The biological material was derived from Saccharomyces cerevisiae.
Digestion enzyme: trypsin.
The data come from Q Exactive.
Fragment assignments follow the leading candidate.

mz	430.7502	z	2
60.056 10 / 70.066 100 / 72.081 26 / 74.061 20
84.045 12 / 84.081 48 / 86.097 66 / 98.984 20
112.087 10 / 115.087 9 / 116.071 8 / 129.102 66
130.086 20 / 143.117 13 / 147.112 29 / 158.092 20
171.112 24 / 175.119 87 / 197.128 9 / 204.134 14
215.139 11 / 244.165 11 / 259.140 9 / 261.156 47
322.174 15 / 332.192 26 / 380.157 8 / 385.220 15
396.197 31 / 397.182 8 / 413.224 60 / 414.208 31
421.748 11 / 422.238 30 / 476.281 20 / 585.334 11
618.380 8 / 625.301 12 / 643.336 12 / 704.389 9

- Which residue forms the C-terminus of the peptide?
  Arginine, R.

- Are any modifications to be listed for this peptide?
  No modifications to list.

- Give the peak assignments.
  175.119 is y1 | 476.281 is y4 | 704.389 is y6 | 385.220 is b3 | 585.334 is b5 | 158.092 is y1-NH3 | 259.140 is y2-NH3 | 421.748 is p-H2O 2+ | 422.238 is p-NH3 2+ | 74.061 is immonium T | 86.097 is immonium L/I | 112.087 is immonium R-NH3

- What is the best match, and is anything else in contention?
  RLDSITR (0.98)

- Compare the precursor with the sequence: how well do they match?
  We calculate m/z 430.7511, so the error is -2.0 ppm.